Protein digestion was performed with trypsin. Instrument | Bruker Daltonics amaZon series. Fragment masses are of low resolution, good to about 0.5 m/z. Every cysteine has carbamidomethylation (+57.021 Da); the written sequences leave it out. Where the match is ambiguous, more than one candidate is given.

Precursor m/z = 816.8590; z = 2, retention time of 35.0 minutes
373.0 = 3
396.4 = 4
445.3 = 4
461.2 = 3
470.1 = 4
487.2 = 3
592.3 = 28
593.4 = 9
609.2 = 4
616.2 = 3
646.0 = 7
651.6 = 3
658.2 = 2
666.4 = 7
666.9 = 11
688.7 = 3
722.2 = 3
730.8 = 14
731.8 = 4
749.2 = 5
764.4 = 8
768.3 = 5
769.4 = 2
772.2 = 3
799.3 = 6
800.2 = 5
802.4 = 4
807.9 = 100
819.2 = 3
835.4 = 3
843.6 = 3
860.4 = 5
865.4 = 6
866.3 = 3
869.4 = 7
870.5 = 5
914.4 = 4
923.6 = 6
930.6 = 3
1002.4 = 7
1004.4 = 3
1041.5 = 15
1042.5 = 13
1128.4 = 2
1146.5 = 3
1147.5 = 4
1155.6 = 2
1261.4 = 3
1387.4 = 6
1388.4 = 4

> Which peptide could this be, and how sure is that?
TAENAGSHTGDFAGAAR
Confidence: firm, 99%
Other candidates: none

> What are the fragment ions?
| m/z | ion |
|---|---|
| 445.3 | y5 |
| 470.1 | b5-NH3 |
| 487.2 | b5 |
| 592.3 | y6 |
| 593.4 | y6 M+1 |
| 666.4 | y14²⁺ |
| 730.8 | y15²⁺ |
| 764.4 | y8 |
| 768.3 | b8 |
| 769.4 | b8 M+1 |
| 807.9 | precursor-H2O²⁺ |
| 865.4 | y9 |
| 866.3 | y9 M+1 |
| 869.4 | b9 |
| 1002.4 | y10 |
| 1041.5 | b11 |
| 1128.4 | y12-H2O |
| 1146.5 | y12 |
| 1387.4 | b15 |
| 1388.4 | b15 M+1 |

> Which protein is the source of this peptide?
ADP-ribosylation/Crystallin J1 (dsmv_0829, S7T9T1), residues 114 to 130.

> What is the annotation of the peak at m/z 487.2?
m/z 487.2 = b5; the first 5 residues (TAENA), charge 1+.

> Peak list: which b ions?
b5, b8, b9, b11 and b15.

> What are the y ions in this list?
y5, y6, y8, y9, y10, y12, y14 and y15.